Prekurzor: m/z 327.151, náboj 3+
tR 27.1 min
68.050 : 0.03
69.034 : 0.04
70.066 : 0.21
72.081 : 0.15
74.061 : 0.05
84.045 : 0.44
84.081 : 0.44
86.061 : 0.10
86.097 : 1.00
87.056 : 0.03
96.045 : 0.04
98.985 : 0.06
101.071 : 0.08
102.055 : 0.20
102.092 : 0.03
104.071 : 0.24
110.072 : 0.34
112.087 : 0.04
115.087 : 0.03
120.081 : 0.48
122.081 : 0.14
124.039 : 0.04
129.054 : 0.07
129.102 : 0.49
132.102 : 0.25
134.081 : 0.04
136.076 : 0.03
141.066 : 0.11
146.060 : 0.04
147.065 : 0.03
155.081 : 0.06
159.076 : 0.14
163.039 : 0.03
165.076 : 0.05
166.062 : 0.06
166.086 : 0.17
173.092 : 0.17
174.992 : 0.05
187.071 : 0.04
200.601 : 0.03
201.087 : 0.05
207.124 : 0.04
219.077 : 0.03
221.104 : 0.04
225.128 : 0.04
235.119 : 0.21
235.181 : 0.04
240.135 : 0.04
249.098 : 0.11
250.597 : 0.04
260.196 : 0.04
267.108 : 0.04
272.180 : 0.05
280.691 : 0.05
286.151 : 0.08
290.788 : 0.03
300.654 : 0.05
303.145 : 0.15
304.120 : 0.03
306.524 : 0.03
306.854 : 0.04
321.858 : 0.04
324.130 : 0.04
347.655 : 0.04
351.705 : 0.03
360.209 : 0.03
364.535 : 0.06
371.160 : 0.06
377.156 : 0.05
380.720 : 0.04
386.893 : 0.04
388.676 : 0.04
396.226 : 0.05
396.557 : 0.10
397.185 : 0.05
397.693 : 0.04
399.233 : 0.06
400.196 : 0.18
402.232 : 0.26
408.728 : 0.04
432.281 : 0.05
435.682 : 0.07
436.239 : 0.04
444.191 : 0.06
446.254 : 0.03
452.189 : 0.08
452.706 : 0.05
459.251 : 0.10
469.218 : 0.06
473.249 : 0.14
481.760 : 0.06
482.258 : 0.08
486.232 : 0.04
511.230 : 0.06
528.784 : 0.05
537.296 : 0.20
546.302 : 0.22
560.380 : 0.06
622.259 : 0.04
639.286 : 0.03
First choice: GEHQQPHF
How sure: 99%
PTMs: none; Chemical formula: C43H58N14O13; Taxon: Homo sapiens; Measured neutral mass: 978.431 Da; Order taken from the database: G1-E2
Fragment matches:
| m/z | ion |
|---|---|
| 70.066 | immonium P |
| 84.045 | immonium E-H2O |
| 101.071 | immonium Q |
| 102.055 | immonium E |
| 110.072 | immonium H |
| 120.081 | immonium F |
| 159.076 | a(2) |
| 166.086 | y(1) |
| 187.071 | b(2) |
| 200.601 | y(3)²⁺ |
| 303.145 | y(2) |
| 324.130 | b(3) |
| 388.676 | y(6)-NH3²⁺ |
| 400.196 | y(3) |
| 452.189 | b(4) |
| 452.706 | y(7)-H2O²⁺ |
| 511.230 | y(4)-NH3 |
| 639.286 | y(5)-NH3 |

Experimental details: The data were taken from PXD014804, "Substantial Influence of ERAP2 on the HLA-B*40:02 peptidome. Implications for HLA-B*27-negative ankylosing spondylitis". Sample source (organism): Homo sapiens. Experimental condition: strain: HMy2.C1R transfected with HLA-B*40:02; material: B lymphoblastoid cells; extract: HLA class I-bound peptides (W6/32 immunoaffinity, acid elution). Note that the peptides were measured with no protease digestion. The measurements used Q Exactive as the mass spectrometer and HCD for fragmentation.